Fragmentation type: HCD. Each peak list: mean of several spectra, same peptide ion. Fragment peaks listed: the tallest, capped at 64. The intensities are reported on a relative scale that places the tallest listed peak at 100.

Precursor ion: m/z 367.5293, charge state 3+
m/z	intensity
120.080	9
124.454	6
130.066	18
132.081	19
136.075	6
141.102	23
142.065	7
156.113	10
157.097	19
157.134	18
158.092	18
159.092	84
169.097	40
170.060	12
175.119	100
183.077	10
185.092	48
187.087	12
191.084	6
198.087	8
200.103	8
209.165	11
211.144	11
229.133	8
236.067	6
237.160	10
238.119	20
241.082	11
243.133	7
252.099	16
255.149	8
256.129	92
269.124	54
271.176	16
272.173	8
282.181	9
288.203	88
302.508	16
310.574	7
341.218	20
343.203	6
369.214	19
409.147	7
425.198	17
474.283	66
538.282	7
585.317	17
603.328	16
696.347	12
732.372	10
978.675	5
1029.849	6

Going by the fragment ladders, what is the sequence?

Precursor m/z 367.5293, charge 3+, neutral mass 1099.566 Da.

Beginning at water plus a proton (19.018), read the y ions from the C-terminus:
y1 175.119: +156.101 = R
y2 288.203: +113.084 = L/I
y3 474.283: +186.080 = W
y4 603.328: +129.045 = E
y5 732.372: +129.044 = E
Going from the last y ion to the whole peptide (MH+): 368.20 = a gap, left open

From a start of one proton (1.007), the b ions read from the N-terminal end:
b2 185.092: +184.085 = a gap (could be P + S, in either order)
b3 256.129: +71.037 = A
b4 369.214: +113.085 = L/I

Partial sequence: [gap 184.085]ALEEWLR. Mass does not tell L from I, so L stands for either.

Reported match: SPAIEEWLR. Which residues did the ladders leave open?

184.085 Da is SP, whose residues add up to 184.085.
The peptide's calculated mass is 1099.566 Da.

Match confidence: 99%
Matched peaks: 175.119 y1, 288.203 y2, 474.283 y3, 603.328 y4, 732.372 y5, 185.092 b2, 256.129 b3, 369.214 b4, 158.092 y1-NH3, 271.176 y2-NH3, 229.133 y3-NH3++, 585.317 y4-H2O, 238.119 b3-H2O, 157.097 a2, 341.218 a4, 141.102 PA-CO internal, 169.097 PA internal, 243.133 IE internal, 282.181 PAI internal, 159.092 imm W